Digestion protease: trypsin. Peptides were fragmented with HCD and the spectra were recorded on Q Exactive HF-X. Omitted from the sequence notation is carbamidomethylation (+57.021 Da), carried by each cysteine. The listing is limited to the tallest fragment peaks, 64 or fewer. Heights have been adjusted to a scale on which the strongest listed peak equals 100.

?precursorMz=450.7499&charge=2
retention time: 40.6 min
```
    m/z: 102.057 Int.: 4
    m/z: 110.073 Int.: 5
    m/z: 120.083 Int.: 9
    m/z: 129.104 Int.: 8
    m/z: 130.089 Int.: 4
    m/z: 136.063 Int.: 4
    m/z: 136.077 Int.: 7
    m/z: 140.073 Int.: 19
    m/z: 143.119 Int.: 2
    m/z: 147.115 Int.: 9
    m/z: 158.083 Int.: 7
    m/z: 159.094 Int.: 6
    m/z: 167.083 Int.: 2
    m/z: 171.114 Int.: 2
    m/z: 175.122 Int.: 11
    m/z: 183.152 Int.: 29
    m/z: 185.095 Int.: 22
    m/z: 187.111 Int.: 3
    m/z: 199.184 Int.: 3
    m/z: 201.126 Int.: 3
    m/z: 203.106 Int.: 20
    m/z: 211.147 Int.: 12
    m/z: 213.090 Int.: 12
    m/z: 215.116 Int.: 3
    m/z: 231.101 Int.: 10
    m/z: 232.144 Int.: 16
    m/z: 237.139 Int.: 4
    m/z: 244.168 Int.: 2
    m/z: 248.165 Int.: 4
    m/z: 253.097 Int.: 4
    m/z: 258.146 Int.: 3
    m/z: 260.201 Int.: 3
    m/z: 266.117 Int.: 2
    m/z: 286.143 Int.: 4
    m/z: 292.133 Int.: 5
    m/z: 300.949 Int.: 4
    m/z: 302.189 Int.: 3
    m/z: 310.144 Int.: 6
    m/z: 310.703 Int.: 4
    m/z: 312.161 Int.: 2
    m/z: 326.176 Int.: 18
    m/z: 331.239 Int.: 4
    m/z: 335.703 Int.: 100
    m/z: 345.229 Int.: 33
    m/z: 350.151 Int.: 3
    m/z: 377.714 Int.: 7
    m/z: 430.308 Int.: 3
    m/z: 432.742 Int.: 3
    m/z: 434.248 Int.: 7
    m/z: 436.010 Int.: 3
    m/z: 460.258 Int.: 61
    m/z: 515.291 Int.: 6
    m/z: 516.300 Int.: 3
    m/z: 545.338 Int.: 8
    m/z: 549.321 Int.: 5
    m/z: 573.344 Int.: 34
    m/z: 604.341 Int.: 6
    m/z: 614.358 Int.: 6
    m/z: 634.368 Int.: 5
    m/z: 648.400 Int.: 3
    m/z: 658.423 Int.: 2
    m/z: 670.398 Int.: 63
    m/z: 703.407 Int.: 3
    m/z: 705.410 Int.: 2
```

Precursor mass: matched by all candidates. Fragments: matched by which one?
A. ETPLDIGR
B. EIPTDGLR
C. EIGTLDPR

Option A: ETPLDIGR. Matched fragment ions of the b and y series: 8 for A, 3 for B and 1 for C.

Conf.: high, 99%
Peak assignments: 102.057 a1; 143.119 internal IG-CO; 171.114 internal IG; 175.122 y1; 183.152 internal PL-CO; 203.106 a2; 211.147 internal PL; 213.090 b2-H2O; 215.116 y2-NH3; 231.101 b2; 232.144 y2; 286.143 internal DIG; 310.144 b3-H2O; 326.176 internal PLD; 335.703 y6++; 345.229 y3; 377.714 y7-NH3++; 460.258 y4; 573.344 y5; 670.398 y6